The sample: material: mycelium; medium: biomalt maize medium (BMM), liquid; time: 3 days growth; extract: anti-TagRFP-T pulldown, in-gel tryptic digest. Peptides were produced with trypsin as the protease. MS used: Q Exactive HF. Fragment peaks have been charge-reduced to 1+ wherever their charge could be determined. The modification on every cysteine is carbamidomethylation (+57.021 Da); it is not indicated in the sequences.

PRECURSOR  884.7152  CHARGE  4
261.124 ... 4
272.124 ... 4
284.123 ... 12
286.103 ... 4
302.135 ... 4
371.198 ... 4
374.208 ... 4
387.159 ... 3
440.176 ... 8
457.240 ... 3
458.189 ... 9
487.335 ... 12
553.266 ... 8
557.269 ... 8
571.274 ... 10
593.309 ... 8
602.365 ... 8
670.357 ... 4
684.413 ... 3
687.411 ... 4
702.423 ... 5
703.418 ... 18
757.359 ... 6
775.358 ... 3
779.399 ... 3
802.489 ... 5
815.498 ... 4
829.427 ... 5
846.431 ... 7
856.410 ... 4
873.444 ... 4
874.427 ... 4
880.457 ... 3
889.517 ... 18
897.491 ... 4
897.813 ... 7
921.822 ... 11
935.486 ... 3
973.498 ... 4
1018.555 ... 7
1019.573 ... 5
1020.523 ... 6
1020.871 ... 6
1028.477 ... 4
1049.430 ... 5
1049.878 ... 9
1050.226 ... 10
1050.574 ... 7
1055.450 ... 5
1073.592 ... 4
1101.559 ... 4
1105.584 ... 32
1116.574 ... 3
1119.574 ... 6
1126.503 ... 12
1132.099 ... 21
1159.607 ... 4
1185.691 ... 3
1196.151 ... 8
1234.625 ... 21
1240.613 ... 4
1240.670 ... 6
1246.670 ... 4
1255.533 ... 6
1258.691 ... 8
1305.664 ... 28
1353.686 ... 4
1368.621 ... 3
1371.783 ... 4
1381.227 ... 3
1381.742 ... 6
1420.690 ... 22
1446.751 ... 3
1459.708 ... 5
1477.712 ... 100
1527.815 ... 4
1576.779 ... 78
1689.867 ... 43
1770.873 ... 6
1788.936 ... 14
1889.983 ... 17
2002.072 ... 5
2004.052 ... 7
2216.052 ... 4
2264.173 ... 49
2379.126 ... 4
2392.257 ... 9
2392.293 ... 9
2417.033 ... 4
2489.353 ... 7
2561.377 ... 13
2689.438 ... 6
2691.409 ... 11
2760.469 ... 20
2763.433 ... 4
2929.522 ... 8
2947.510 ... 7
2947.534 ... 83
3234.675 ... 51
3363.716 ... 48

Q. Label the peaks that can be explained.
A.
| m/z | ion |
|---|---|
| 487.335 | y4 |
| 602.365 | y5 +D |
| 703.418 | y6 +T |
| 802.489 | y7 +V |
| 889.517 | y8 +S |
| 1018.555 | y9 +E |
| 1105.584 | y10 +S |
| 1234.625 | y11 +E |
| 1305.664 | y12 +A |
| 1420.690 | y13 +D |
| 1477.712 | y14 +G |
| 1576.779 | y15 +V |
| 1689.867 | y16 +I |
| 1788.936 | y17 +V |
| 1889.983 | y18 +T |
| 1132.099 | y21^2 +PYL |
| 1196.151 | y22^2 +K |
| 2561.377 | y24 +AV |
| 897.491 | y25^3 +E |
| 1381.227 | y26^2 +A |
| 2947.534 | y27 +W |
| 1020.871 | y28^3 +I |
| 1049.878 | y29^3 +S |
| 3234.675 | y30 +S |
| 3363.716 | y31 +E |
| 302.135 | b3 +ATE |
| 775.358 | b7 |
| 1459.708 | y14-H2O |
| 2929.522 | y27-H2O |
| 284.123 | b3-H2O |
| 458.189 | b5-H2O |
| 571.274 | b6-H2O |
| 757.359 | b7-H2O |
| 1028.477 | b10-H2O |
| 1353.686 | b13-NH3 |
| 880.457 | precursor-NH3^4 |
| 261.124 | internal PY |
| 272.124 | internal AEA |
| 374.208 | internal PYL |
| 687.411 | internal PYLTVI |

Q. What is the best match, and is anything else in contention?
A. ATESSIWAEAVKPYLTVIVGDAESESVTDALRK
Probability: 0.90